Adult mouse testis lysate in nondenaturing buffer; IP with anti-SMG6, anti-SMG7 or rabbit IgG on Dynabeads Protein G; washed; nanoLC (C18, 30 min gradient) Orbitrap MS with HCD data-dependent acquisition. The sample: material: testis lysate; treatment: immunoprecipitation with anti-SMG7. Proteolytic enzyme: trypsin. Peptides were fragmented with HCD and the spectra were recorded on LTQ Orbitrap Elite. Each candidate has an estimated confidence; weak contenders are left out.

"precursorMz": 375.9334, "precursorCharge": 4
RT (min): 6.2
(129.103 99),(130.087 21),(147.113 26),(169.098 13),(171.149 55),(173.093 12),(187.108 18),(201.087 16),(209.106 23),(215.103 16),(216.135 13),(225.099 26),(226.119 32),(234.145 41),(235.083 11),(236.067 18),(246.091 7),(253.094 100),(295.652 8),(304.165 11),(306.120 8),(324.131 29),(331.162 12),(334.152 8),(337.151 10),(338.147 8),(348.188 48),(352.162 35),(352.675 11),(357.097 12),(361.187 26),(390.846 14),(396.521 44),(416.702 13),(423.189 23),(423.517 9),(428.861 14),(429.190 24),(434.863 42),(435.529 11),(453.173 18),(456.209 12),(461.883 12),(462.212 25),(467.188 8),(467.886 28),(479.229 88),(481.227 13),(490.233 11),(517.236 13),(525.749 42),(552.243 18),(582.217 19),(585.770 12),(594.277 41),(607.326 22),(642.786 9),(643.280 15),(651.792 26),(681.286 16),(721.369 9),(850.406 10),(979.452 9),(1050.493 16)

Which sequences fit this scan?
VVDHAEENKMNSK
Conf.: 99%

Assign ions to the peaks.
int DH	253.094
y1-H2O+	129.103
y4+	479.229
a2+	171.149
y3+	348.188
y10+++	396.521
y11+++	434.863
y9++	525.749
y2+	234.145
y10++	594.277
int VDH	352.162
b4++	226.119
int DHA	324.131
y12+++	467.886
y6++	361.187
y11++	651.792
y1+	147.113
int DH-CO	225.099
int HA	209.106
y5+	607.326
y1-NH3+	130.087
int VD-CO	187.108
int DHAE	453.173
int VD	215.103
y9+	1050.493
int AE	201.087
y11-NH3++	643.280
y9-NH3++	517.236
y2-H2O+	216.135
y8-H2O++	481.227
y7-H2O++	416.702
int AE-CO	173.093
y3-NH3+	331.162
y10-NH3++	585.770
y5++	304.165
y6-NH3++	352.675
y8++	490.233
y7+	850.406
y6+	721.369
y8+	979.452
y11-H2O++	642.786
y5-NH3++	295.652
int HAEE	467.188
int HAE	338.147
int MN	246.091

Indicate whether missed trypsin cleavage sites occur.
Count: 1. Location: after K9.

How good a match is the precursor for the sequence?
The theoretical m/z is 375.9332, which gives an error of +0.4 ppm.

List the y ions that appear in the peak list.
y1, y2, y3, y4, y5, y6, y7, y8, y9, y10, y11 and y12.